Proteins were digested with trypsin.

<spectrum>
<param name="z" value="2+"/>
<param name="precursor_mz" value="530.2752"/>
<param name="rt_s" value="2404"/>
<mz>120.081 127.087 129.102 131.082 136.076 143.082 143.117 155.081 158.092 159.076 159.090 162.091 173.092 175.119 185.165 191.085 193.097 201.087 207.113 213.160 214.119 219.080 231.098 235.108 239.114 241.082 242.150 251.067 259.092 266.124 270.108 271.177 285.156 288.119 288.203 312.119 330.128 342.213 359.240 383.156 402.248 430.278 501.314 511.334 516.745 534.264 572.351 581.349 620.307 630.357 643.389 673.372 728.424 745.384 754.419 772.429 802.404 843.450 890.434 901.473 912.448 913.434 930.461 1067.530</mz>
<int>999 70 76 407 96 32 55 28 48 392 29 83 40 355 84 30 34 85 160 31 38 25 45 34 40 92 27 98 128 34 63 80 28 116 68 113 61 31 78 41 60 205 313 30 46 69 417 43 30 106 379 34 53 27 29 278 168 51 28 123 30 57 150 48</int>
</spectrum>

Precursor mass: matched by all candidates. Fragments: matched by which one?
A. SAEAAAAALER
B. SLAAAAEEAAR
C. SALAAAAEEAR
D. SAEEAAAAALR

SAEEAAAAALR, candidate D.

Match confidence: very strong, 99%
Labelled peaks: 131.082: a2; 143.082: int(AA); 158.092: y1-NH3; 159.076: b2; 173.092: int(AE-CO); 175.119: y1; 201.087: int(AE); 214.119: int(AAA); 231.098: int(EE-CO); 241.082: int(EE-H2O); 259.092: int(EE); 270.108: b3-H2O; 271.177: y2-NH3; 285.156: int(AAAA); 288.119: b3; 288.203: y2; 312.119: int(AEE-H2O); 330.128: int(AEE); 342.213: y3-NH3; 359.240: y3; 430.278: y4; 501.314: y5; 572.351: y6; 643.389: y7; 754.419: y8-H2O; 772.429: y8; 901.473: y9